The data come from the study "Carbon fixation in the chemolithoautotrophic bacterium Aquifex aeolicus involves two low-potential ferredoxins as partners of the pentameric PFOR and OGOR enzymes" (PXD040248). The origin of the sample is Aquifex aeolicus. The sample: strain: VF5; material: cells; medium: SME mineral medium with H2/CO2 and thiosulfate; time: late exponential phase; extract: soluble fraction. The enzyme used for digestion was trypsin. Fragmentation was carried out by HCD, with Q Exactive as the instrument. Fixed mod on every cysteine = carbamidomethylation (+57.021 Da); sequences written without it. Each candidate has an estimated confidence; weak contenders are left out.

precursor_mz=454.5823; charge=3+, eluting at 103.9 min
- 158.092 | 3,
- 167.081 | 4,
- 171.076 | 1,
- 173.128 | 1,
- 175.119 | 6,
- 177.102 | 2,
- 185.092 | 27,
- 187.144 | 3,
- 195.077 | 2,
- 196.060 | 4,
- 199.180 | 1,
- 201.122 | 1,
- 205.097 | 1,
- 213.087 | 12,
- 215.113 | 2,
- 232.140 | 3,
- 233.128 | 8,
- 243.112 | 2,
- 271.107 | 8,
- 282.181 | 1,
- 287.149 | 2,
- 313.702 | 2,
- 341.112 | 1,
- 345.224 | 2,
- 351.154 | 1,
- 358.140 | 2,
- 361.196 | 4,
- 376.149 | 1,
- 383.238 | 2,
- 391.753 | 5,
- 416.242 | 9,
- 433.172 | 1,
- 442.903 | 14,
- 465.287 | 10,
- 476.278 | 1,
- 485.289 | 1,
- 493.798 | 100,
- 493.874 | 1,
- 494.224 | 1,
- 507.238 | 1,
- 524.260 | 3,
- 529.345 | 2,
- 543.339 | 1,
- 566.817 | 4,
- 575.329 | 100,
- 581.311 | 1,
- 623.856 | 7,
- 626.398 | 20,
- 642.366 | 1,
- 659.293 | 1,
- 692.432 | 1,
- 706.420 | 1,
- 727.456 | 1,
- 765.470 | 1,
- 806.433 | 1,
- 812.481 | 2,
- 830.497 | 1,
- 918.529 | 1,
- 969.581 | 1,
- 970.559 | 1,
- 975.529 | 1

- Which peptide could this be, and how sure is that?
  DPYGFRPLALGR
Probability: 99%

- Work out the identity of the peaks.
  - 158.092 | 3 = y1-NH3,
- 167.081 | 4 = ?,
- 171.076 | 1 = ?,
- 173.128 | 1 = ?,
- 175.119 | 6 = y1,
- 177.102 | 2 = int(GF-CO),
- 185.092 | 27 = a2,
- 187.144 | 3 = ?,
- 195.077 | 2 = b2-H2O,
- 196.060 | 4 = ?,
- 199.180 | 1 = ?,
- 201.122 | 1 = ?,
- 205.097 | 1 = int(GF),
- 213.087 | 12 = b2,
- 215.113 | 2 = y2-NH3,
- 232.140 | 3 = y2,
- 233.128 | 8 = ?,
- 243.112 | 2 = ?,
- 271.107 | 8 = ?,
- 282.181 | 1 = int(PLA),
- 287.149 | 2 = ?,
- 313.702 | 2 = y6²⁺,
- 341.112 | 1 = ?,
- 345.224 | 2 = y3,
- 351.154 | 1 = ?,
- 358.140 | 2 = b3-H2O,
- 361.196 | 4 = int(GFR),
- 376.149 | 1 = b3,
- 383.238 | 2 = y7-NH3²⁺,
- 391.753 | 5 = y7²⁺,
- 416.242 | 9 = y11³⁺,
- 433.172 | 1 = b4,
- 442.903 | 14 = ?,
- 465.287 | 10 = y8²⁺,
- 476.278 | 1 = ?,
- 485.289 | 1 = y9-NH3²⁺,
- 493.798 | 100 = y9²⁺,
- 493.874 | 1 = ?,
- 494.224 | 1 = ?,
- 507.238 | 1 = ?,
- 524.260 | 3 = int(YGFR),
- 529.345 | 2 = y5,
- 543.339 | 1 = ?,
- 566.817 | 4 = y10-NH3²⁺,
- 575.329 | 100 = y10²⁺,
- 581.311 | 1 = ?,
- 623.856 | 7 = y11²⁺,
- 626.398 | 20 = y6,
- 642.366 | 1 = ?,
- 659.293 | 1 = ?,
- 692.432 | 1 = ?,
- 706.420 | 1 = ?,
- 727.456 | 1 = ?,
- 765.470 | 1 = y7-NH3,
- 806.433 | 1 = ?,
- 812.481 | 2 = ?,
- 830.497 | 1 = ?,
- 918.529 | 1 = ?,
- 969.581 | 1 = ?,
- 970.559 | 1 = ?,
- 975.529 | 1 = ?